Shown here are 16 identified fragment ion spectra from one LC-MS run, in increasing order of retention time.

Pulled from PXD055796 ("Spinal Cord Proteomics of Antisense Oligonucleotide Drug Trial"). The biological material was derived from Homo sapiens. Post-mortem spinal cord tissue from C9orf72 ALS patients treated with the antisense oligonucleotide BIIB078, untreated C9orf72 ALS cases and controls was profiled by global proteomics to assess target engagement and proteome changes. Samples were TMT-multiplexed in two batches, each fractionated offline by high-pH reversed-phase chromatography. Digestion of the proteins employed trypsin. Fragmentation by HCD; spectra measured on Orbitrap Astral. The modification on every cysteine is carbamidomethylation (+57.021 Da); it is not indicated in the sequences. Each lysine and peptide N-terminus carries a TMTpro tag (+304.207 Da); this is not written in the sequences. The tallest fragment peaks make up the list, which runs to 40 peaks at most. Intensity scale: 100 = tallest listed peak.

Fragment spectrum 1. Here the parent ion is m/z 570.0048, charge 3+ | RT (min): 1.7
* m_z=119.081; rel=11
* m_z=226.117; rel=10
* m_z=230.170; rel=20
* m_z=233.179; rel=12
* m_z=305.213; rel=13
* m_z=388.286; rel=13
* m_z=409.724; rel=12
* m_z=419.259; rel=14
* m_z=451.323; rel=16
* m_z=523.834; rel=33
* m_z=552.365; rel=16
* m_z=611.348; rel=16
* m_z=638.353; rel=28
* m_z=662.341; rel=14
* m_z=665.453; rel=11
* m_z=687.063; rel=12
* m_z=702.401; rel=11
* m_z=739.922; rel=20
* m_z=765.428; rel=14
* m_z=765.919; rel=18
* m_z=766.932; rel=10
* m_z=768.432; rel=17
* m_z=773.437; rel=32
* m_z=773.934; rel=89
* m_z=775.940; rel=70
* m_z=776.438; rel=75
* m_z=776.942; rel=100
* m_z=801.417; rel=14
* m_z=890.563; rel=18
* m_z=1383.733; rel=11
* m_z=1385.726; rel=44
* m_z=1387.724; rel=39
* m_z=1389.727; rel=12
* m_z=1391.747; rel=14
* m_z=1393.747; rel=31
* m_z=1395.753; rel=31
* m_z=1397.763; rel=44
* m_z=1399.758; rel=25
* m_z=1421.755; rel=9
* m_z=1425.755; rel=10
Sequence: NQDRPQLTK, strong
Modified residues: only the fixed ones
Matched intensity: 16%
Source protein: Ceramide synthase 4 (CERS4, Q9HA82)
Neutral mass: 1706.993 Da
Residues the ladder does not order: Q2-D3, P5-Q6
Labelled peaks: {"whole tag": 305.213, "b4 2+": 409.724, "b1": 419.259, "y1": 451.323, "y6 2+": 523.834, "y2": 552.365, "b3": 662.341, "y3": 665.453, "b4-NH3": 801.417, "y5": 890.563}

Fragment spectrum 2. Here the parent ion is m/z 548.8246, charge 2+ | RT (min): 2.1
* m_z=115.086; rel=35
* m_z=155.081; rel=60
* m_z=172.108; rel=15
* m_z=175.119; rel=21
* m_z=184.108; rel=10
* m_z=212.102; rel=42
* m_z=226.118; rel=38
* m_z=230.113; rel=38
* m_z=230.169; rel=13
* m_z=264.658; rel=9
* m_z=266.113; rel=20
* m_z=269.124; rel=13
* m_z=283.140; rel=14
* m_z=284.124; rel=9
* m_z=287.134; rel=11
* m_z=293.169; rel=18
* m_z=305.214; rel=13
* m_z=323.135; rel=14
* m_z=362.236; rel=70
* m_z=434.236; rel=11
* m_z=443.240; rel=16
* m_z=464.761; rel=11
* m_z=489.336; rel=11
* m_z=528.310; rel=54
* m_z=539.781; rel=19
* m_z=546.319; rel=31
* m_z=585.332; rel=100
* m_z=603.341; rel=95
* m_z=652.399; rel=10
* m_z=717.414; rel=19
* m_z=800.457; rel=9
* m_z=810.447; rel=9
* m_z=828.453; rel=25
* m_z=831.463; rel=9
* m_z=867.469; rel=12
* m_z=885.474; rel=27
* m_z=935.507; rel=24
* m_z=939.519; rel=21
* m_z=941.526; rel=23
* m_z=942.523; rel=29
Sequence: ALYAQAR, strong
Modified residues: only the fixed ones
Matched intensity: 5%
Source protein: Inter-alpha-trypsin inhibitor heavy chain H2 (ITIH2, P19823)
Neutral mass: 1095.635 Da
Residues the ladder does not order: A1-L2, A4-A6
Labelled peaks: {"y1": 175.119, "whole tag": 305.214, "b2": 489.336, "b3": 652.399}

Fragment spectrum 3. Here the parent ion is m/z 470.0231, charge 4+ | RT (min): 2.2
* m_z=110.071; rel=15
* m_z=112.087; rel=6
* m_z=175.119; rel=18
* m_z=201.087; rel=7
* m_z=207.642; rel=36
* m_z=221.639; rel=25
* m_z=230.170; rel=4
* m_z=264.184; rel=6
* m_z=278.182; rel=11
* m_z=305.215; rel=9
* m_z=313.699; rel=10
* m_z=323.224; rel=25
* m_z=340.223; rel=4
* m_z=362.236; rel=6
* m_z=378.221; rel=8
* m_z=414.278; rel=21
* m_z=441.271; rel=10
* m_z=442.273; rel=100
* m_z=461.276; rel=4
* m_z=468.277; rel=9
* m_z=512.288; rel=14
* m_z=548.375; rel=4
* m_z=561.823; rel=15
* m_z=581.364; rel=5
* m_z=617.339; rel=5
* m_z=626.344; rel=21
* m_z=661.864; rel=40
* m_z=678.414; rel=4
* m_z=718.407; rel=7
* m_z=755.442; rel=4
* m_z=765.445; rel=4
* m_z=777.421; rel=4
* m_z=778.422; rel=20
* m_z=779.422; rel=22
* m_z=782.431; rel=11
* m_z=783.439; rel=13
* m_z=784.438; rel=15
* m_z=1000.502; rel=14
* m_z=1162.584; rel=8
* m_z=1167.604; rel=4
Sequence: HIAAEEVSKER, strong
Modified residues: only the fixed ones
Matched intensity: 52%
Source protein: Germinal-center associated nuclear protein (MCM3AP, O60318)
Neutral mass: 1876.063 Da
Residues the ladder does not order: A4-E10
Labelled peaks: {"imm H": 110.071, "imm R-NH3": 112.087, "y1": 175.119, "int(AE)": 201.087, "b1 2+": 221.639, "b2 2+": 278.182, "whole tag": 305.215, "b3 2+": 313.699, "a1": 414.278, "b1": 442.273, "y8-H2O 2+": 617.339, "y8 2+": 626.344, "y9 2+": 661.864, "y10 2+": 718.407}

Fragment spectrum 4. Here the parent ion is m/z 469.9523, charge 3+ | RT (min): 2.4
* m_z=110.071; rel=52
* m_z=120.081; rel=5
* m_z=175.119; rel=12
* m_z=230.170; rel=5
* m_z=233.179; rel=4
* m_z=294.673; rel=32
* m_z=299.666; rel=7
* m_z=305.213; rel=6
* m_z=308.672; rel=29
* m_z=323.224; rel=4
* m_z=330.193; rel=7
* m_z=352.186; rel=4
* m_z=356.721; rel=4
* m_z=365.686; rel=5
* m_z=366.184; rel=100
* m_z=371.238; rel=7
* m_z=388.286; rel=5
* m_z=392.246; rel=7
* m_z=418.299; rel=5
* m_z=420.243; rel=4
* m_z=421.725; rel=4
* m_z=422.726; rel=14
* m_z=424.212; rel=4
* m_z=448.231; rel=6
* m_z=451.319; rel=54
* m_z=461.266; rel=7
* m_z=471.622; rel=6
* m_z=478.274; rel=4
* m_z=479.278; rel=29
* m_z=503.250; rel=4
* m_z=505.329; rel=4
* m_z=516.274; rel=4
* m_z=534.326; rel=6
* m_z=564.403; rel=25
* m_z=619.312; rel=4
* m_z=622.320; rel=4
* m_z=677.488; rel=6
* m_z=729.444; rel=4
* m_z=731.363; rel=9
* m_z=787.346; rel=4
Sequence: SSHDLLK, very strong
Modified residues: only the fixed ones
Matched intensity: 68%
Source protein: Spliceosome-associated protein CWC27 homolog (CWC27, Q6UX04)
Neutral mass: 1406.835 Da
Residues the ladder does not order: none
Labelled peaks: {"imm H": 110.071, "b3-H2O 2+": 299.666, "whole tag": 305.213, "b3 2+": 308.672, "b4 2+": 366.184, "b1": 392.246, "b5 2+": 422.726, "y1": 451.319, "b2-H2O": 461.266, "b2": 479.278, "y2": 564.403, "y3": 677.488, "b4": 731.363}

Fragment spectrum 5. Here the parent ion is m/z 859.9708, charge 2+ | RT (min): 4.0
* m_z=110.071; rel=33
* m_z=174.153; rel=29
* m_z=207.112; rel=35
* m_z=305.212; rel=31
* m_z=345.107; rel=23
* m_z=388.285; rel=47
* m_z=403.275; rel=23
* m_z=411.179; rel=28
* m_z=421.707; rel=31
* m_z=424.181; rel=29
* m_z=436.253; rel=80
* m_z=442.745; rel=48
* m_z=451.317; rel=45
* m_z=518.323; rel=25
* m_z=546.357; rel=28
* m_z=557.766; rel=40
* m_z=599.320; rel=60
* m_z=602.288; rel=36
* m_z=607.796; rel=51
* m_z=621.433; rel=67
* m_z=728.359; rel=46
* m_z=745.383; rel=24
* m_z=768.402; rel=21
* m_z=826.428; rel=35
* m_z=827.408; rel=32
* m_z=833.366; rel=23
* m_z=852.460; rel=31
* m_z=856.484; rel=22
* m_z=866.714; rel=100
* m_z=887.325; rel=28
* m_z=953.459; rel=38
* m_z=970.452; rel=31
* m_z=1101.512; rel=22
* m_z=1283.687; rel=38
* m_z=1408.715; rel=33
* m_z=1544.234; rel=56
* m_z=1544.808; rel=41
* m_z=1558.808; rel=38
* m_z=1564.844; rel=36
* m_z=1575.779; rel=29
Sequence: MYENQQLGK, very strong
Modified residues: only the fixed ones
Matched intensity: 26%
Source protein: Unconventional myosin-IXb (MYO9B, Q13459)
Neutral mass: 1717.927 Da
Residues the ladder does not order: N4-Q5, L7-G8
Labelled peaks: {"whole tag": 305.212, "b1": 436.253, "y1": 451.317, "b2": 599.320, "y3": 621.433, "b3": 728.359, "b5": 970.452, "y8": 1283.687}

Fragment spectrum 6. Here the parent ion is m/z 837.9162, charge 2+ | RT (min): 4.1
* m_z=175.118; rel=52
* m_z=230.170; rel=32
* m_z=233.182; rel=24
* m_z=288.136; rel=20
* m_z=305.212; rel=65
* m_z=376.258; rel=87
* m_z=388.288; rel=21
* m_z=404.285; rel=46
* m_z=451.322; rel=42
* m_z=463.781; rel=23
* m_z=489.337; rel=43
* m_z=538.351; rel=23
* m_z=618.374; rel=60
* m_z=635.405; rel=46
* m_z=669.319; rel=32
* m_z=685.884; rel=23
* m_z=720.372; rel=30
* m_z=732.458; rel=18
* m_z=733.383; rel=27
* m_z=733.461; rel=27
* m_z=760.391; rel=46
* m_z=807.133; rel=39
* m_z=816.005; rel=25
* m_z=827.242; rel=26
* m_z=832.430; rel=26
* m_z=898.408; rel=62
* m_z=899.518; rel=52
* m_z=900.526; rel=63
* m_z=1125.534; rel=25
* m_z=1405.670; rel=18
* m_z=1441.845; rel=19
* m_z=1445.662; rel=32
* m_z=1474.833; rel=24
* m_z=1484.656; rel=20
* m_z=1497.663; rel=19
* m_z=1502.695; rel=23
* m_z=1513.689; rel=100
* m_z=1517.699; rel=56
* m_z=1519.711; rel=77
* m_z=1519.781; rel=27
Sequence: VCSSCPVGTFTR, strong
Modified residues: only the fixed ones
Matched intensity: 20%
Source protein: Tumor necrosis factor receptor superfamily member 21 (TNFRSF21, O75509)
Neutral mass: 1673.818 Da
Residues the ladder does not order: C2-C5, P6-T11
Labelled peaks: {"y1": 175.118, "whole tag": 305.212, "b1": 404.285, "b4-H2O": 720.372, "y7-NH3": 760.391, "b5": 898.408}

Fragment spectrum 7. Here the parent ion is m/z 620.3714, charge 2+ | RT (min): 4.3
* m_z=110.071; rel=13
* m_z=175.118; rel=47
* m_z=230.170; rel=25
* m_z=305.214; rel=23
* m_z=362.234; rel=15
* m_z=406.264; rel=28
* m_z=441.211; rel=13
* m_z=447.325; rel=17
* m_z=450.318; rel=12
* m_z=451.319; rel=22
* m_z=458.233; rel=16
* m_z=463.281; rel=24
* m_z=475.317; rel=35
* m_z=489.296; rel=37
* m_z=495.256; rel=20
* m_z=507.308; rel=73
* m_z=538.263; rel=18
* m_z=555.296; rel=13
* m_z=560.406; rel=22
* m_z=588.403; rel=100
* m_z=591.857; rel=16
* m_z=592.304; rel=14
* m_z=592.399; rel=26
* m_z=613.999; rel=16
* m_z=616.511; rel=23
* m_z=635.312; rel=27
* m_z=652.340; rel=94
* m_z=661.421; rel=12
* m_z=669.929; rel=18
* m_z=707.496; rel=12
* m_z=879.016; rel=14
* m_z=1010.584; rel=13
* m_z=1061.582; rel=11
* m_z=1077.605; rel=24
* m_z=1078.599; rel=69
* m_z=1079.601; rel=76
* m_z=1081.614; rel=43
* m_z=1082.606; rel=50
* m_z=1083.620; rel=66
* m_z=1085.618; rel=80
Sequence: GLLPPPGER, very strong
Modified residues: only the fixed ones
Matched intensity: 33%
Source protein: Tetratricopeptide repeat protein 9A (TTC9, Q92623)
Neutral mass: 1238.728 Da
Residues the ladder does not order: P6-E8
Labelled peaks: {"y1": 175.118, "whole tag": 305.214, "b1": 362.234, "y4-NH3": 441.211, "a2": 447.325, "y4": 458.233, "b2": 475.317, "y5-NH3": 538.263, "a3": 560.406, "b3": 588.403, "y6-NH3": 635.312, "y6": 652.340}

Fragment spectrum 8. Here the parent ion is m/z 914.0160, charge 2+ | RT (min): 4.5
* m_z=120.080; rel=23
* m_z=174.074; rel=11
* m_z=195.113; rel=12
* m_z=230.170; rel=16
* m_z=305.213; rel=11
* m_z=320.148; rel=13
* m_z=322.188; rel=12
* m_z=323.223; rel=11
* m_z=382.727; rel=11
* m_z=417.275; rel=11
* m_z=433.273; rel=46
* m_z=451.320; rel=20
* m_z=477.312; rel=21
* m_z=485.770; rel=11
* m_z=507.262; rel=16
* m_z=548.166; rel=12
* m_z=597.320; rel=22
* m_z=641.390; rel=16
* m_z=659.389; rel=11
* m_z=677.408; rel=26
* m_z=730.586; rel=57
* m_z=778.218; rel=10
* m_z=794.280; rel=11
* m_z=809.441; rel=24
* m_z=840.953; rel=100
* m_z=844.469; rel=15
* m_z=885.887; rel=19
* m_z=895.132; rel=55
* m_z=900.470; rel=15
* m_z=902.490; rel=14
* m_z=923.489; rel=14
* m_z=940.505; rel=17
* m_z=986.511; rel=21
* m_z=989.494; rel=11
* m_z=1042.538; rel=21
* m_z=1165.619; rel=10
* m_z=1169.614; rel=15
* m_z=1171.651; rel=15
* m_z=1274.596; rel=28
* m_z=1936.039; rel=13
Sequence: QAFSANQVPEK, very strong
Modified residues: only the fixed ones
Matched intensity: 20%
Source protein: All-trans-retinol 13,14-reductase (RETSAT, Q6NUM9)
Neutral mass: 1826.017 Da
Residues the ladder does not order: A2-A5, Q7-V8, P9-E10
Labelled peaks: {"imm F": 120.080, "whole tag": 305.213, "b1": 433.273, "y1": 451.320, "y3": 677.408, "b5": 809.441, "b6": 923.489}

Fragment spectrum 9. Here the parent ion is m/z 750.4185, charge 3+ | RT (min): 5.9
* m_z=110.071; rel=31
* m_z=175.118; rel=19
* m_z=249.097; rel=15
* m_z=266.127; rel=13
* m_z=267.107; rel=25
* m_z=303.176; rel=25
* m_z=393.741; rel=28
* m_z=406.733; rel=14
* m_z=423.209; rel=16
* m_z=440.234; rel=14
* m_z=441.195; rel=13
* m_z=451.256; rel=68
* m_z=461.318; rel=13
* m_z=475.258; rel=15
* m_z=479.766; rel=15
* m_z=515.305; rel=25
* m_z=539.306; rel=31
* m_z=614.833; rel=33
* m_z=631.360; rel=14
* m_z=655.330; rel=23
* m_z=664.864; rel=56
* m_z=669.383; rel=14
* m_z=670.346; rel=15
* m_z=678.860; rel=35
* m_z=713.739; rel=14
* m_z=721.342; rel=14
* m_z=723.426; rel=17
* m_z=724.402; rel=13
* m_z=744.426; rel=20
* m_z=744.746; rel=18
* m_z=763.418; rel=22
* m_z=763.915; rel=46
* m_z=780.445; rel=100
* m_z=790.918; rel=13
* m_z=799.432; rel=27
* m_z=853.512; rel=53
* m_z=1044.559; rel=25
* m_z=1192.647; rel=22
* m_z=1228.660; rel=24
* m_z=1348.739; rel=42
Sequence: RPLDDGVGNQLGALVHQR, very strong
Modified residues: only the fixed ones
Matched intensity: 66%
Source protein: Far upstream element-binding protein 3 (FUBP3, Q96I24)
Neutral mass: 2248.234 Da
Residues the ladder does not order: P2-D4, G8-N9
Labelled peaks: {"imm H": 110.071, "y1": 175.118, "y2": 303.176, "b4 2+": 393.741, "y3-NH3": 423.209, "y3": 440.234, "int(PLDD)": 441.195, "b5 2+": 451.256, "b1": 461.318, "b6 2+": 479.766, "y4": 539.306, "b9 2+": 614.833, "b10-NH3 2+": 670.346, "b10 2+": 678.860, "y6": 723.426, "precursor-NH3 3+": 744.746, "y7-NH3": 763.418, "b12 2+": 763.915, "y7": 780.445, "b13-NH3 2+": 790.918, "b13 2+": 799.432, "y11": 1192.647, "b9": 1228.660, "y13": 1348.739}

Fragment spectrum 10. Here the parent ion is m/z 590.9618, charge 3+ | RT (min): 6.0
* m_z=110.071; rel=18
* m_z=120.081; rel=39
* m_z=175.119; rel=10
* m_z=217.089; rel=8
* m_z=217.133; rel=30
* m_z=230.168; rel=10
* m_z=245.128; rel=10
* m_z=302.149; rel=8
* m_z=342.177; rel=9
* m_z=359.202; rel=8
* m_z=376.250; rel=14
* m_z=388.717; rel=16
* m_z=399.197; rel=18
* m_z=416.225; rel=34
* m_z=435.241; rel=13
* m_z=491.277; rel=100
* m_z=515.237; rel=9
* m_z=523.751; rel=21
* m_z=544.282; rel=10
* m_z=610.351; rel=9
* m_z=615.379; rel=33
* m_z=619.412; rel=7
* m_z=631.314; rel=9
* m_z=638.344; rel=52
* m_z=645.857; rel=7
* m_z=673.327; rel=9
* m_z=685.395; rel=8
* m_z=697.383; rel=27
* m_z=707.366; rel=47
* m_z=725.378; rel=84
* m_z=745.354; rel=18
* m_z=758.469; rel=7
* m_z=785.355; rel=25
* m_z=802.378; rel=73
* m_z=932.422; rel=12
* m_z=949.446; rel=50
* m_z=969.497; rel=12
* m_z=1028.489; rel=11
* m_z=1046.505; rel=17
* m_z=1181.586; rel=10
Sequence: ADFSPFGNSQGPSR, very strong
Modified residues: only the fixed ones
Matched intensity: 84%
Source protein: Rab3 GTPase-activating protein non-catalytic subunit (RAB3GAP2, Q9H2M9)
Neutral mass: 1769.864 Da
Residues the ladder does not order: P12-S13
Labelled peaks: {"imm F": 120.081, "y1": 175.119, "int(PF-CO)": 217.133, "int(PF)": 245.128, "int(PFG)": 302.149, "y3-NH3": 342.177, "y3": 359.202, "b1": 376.250, "y4-NH3": 399.197, "y4": 416.225, "b2": 491.277, "y10-NH3 2+": 515.237, "y10 2+": 523.751, "y5": 544.282, "a3": 610.351, "y6": 631.314, "b3": 638.344, "a4": 697.383, "b4-H2O": 707.366, "b4": 725.378, "y7": 745.354, "y8-NH3": 785.355, "y8": 802.378, "y9-NH3": 932.422, "y9": 949.446, "b6": 969.497, "y10-H2O": 1028.489, "y10": 1046.505}

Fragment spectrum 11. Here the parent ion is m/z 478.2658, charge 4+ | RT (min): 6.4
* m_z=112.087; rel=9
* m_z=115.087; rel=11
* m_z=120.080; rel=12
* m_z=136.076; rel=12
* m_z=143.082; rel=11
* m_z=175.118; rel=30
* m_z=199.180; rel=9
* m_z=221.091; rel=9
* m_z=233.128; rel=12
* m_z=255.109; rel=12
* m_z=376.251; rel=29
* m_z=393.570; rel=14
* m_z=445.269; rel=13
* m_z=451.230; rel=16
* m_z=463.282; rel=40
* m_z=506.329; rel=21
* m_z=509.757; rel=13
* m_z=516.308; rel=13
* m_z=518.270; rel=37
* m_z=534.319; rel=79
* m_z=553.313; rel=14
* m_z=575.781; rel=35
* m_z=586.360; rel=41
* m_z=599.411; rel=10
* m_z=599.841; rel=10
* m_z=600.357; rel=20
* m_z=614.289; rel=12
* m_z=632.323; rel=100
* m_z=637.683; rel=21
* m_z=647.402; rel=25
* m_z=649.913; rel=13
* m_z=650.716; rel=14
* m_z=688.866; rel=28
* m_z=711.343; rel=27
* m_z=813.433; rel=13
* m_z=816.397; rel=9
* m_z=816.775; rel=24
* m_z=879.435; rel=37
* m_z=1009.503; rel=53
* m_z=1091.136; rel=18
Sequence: ASALIDRPAPYFER, very strong
Modified residues: only the fixed ones
Matched intensity: 66%
Source protein: Band 4.1-like protein 3 (EPB41L3, Q9Y2J2)
Neutral mass: 1909.034 Da
Residues the ladder does not order: P8-A9, F12-E13
Labelled peaks: {"imm R-NH3": 112.087, "imm F": 120.080, "imm Y": 136.076, "y1": 175.118, "b1": 376.251, "b2-H2O": 445.269, "y3": 451.230, "b2": 463.282, "a3": 506.329, "y8-NH3 2+": 509.757, "b7 2+": 516.308, "y8 2+": 518.270, "b3": 534.319, "y9 2+": 575.781, "b9 2+": 600.357, "y4": 614.289, "y10 2+": 632.323, "b4": 647.402, "y11 2+": 688.866, "y5": 711.343, "y7": 879.435}

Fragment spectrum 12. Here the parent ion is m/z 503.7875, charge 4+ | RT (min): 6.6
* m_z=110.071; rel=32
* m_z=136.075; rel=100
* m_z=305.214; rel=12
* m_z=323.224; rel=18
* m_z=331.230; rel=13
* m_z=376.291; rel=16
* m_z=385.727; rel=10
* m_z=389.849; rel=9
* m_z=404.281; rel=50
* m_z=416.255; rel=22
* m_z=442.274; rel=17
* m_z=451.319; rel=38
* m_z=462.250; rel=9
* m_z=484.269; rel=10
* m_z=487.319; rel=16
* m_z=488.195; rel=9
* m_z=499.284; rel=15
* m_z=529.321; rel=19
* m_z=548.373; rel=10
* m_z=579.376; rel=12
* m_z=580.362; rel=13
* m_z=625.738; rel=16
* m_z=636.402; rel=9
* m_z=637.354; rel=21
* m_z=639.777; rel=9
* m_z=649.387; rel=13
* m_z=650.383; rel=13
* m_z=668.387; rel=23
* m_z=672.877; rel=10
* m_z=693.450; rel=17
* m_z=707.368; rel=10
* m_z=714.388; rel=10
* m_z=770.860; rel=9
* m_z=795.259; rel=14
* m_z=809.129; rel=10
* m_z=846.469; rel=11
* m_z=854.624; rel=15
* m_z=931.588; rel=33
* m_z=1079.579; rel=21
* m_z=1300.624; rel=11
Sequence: VTYADTLNHLEK, very strong
Modified residues: only the fixed ones
Matched intensity: 54%
Source protein: NBAS subunit of NRZ tethering complex (NBAS, A2RRP1)
Neutral mass: 2011.121 Da
Residues the ladder does not order: T2-Y3, D5-T6, L7-H9
Labelled peaks: {"imm H": 110.071, "imm Y": 136.075, "whole tag": 305.214, "a1": 376.291, "b1": 404.281, "y1": 451.319, "b2-H2O": 487.319, "precursor-H2O 4+": 499.284, "y6 2+": 529.321, "y2": 580.362, "y8 2+": 637.354, "b3-H2O": 650.383, "b3": 668.387, "y9 2+": 672.877, "y3": 693.450}

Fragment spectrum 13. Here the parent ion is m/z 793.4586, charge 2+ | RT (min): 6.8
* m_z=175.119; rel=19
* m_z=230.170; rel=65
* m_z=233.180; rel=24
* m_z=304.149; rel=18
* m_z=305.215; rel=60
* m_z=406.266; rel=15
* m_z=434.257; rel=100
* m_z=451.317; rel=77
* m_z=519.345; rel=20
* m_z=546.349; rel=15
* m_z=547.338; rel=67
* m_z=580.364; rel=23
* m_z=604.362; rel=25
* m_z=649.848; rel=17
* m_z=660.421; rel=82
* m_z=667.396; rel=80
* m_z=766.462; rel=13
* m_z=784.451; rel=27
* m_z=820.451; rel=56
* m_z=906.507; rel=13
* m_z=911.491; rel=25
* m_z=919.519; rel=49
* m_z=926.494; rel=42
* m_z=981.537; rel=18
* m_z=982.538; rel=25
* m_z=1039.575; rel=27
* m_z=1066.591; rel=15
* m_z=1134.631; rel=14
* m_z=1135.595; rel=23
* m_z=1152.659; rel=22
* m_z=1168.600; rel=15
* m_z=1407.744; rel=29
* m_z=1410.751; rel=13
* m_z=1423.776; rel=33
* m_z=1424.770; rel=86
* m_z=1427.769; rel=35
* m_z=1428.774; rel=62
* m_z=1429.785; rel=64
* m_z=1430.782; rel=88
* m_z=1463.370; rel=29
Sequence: ELLCVSEK, very strong
Modified residues: only the fixed ones
Matched intensity: 52%
Source protein: Inositol polyphosphate 1-phosphatase (INPP1, P49441)
Neutral mass: 1584.903 Da
Residues the ladder does not order: none
Labelled peaks: {"whole tag": 305.215, "a1": 406.266, "b1": 434.257, "y1": 451.317, "a2": 519.345, "b2": 547.338, "y2": 580.364, "b3": 660.421, "y3": 667.396, "y4": 766.462, "precursor-H2O 2+": 784.451, "b4": 820.451, "b5": 919.519, "y5": 926.494, "y6": 1039.575, "y7-H2O": 1134.631, "b7": 1135.595, "y7": 1152.659}

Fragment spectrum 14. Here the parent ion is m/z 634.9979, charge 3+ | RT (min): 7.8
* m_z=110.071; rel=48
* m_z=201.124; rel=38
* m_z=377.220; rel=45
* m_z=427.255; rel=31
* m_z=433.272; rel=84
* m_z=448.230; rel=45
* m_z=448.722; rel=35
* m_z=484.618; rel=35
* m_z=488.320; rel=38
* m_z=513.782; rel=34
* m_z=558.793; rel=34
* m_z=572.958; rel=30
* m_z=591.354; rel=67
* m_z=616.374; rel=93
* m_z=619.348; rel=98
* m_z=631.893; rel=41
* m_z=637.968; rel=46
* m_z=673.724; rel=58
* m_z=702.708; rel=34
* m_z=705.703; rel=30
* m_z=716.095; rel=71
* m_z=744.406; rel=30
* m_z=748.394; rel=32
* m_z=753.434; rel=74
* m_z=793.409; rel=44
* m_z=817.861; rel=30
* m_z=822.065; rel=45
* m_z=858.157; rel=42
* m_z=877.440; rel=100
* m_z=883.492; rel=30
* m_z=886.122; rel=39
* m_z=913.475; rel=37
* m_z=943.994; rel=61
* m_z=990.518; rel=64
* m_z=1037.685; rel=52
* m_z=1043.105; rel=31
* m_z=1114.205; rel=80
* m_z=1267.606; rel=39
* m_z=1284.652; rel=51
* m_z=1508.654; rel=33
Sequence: QWEELCHQLSLR, very strong
Modified residues: only the fixed ones
Matched intensity: 52%
Source protein: Nesprin-1 (SYNE1, Q8NF91)
Neutral mass: 1901.972 Da
Residues the ladder does not order: L9-R12
Labelled peaks: {"imm H": 110.071, "int(LS)": 201.124, "y6 2+": 377.220, "b1": 433.272, "y7-H2O 2+": 448.230, "y7-NH3 2+": 448.722, "y4": 488.320, "y8 2+": 513.782, "a2": 591.354, "y5": 616.374, "b2": 619.348, "b3": 748.394, "y6": 753.434, "b4": 877.440, "y7": 913.475, "b5": 990.518, "y10-NH3": 1267.606, "y10": 1284.652}

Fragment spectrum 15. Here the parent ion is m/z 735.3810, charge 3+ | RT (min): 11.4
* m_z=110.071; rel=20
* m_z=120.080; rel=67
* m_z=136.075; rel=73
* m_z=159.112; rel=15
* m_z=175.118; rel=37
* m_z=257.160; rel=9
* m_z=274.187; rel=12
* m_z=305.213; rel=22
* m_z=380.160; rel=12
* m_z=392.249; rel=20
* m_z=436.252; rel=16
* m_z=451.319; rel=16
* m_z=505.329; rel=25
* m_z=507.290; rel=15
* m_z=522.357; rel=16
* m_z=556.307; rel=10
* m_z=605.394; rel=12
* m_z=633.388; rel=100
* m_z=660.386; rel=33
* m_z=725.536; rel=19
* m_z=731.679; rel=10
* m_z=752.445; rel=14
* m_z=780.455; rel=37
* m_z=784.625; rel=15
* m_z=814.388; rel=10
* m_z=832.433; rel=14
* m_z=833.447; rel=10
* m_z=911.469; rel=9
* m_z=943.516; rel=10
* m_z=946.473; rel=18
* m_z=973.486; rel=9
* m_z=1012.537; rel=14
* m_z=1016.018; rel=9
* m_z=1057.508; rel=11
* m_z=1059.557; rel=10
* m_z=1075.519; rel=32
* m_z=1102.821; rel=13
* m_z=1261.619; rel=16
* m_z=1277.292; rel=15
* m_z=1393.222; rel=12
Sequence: SLQFYSVENGDCLLVR, very strong
Modified residues: only the fixed ones
Matched intensity: 67%
Source protein: Tubulin-specific chaperone E (TBCE, Q15813)
Neutral mass: 2203.121 Da
Residues the ladder does not order: S6-V7, G10-D11, C12-L14
Labelled peaks: {"imm F": 120.080, "imm Y": 136.075, "y1": 175.118, "y2-NH3": 257.160, "y2": 274.187, "whole tag": 305.213, "b1": 392.249, "b2": 505.329, "a3": 605.394, "b3": 633.388, "y5": 660.386, "b4": 780.455, "y7": 832.433, "b5": 943.516, "y8": 946.473, "b6-H2O": 1012.537, "y9-H2O": 1057.508, "y9": 1075.519, "y11": 1261.619}

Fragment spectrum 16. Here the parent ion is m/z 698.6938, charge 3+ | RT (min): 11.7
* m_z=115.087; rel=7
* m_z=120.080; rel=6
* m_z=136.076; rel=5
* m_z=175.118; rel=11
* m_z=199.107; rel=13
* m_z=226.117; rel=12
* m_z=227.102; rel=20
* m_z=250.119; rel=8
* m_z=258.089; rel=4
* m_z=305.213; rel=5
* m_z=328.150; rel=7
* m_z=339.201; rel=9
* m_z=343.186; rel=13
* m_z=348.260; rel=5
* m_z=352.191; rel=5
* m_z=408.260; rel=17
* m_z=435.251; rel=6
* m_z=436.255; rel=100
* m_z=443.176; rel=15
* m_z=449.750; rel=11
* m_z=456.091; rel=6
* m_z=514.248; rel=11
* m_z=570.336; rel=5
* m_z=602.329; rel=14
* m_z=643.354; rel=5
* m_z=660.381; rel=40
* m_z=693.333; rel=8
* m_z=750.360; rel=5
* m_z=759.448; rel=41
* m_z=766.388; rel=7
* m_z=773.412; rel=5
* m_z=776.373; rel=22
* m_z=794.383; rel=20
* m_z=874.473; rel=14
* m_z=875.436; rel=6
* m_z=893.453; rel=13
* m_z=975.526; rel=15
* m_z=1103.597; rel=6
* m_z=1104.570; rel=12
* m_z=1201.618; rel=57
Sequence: MPCTVPETDVPQLFR, very strong
Modified residues: only the fixed ones
Matched intensity: 81%
Source protein: Membrane progestin receptor beta (PAQR8, Q8TEZ7)
Neutral mass: 2093.060 Da
Residues the ladder does not order: P2-C3, P11-F14
Labelled peaks: {"imm F": 120.080, "y1": 175.118, "int(PE-CO)": 199.107, "int(PQ)": 226.117, "int(PE)": 227.102, "int(PC)": 258.089, "whole tag": 305.213, "int(PET)": 328.150, "int(PQL)": 339.201, "a1": 408.260, "b1": 436.255, "int(PETD)": 443.176, "y5-NH3": 643.354, "y5": 660.381, "b3": 693.333, "y6": 759.448, "a4": 766.388, "b4-H2O": 776.373, "b4": 794.383, "y7": 874.473, "b5-H2O": 875.436, "b5": 893.453, "y8": 975.526, "y9": 1104.570, "y10": 1201.618}